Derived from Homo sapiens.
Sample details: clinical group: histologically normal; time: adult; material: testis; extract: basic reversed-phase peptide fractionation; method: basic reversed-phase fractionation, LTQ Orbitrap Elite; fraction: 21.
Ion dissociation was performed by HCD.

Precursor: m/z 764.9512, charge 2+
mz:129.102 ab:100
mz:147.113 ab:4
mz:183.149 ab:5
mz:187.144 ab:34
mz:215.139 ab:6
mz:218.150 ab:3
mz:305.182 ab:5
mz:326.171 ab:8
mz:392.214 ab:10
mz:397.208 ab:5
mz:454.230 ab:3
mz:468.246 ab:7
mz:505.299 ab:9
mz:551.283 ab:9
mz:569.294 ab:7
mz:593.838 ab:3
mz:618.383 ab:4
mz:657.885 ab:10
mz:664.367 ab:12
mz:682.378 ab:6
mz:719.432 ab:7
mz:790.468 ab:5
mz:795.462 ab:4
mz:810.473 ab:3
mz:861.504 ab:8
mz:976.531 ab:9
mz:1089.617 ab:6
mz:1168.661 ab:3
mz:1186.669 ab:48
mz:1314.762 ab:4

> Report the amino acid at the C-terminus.
Lysine (K).

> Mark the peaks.
147.113 (y1 +K), 218.150 (y2 +A), 305.182 (y3 +S), 392.214 (y4 +S), 505.299 (y5 +I), 618.383 (y6 +I), 719.432 (y7 +T), 790.468 (y8 +A), 861.504 (y9 +A), 976.531 (y10 +D), 1089.617 (y11 +L), 1186.669 (y12 +P), 593.838 (y12++), 1314.762 (y13 +K), 657.885 (y13++), 215.139 (b2 +TI), 810.473 (b8), 129.102 (y1-H2O), 1168.661 (y12-H2O), 187.144 (a2), 326.171 (int PLD), 397.208 (int PLDA), 468.246 (int PLDAA), 569.294 (int PLDAAT)

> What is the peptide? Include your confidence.
TIKPLDAATIISSAK (confidence 0.99)

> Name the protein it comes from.
Transketolase-like protein 2 (TKTL2, Q9H0I9), residues 540 to 554.

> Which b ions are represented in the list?
b2 and b8.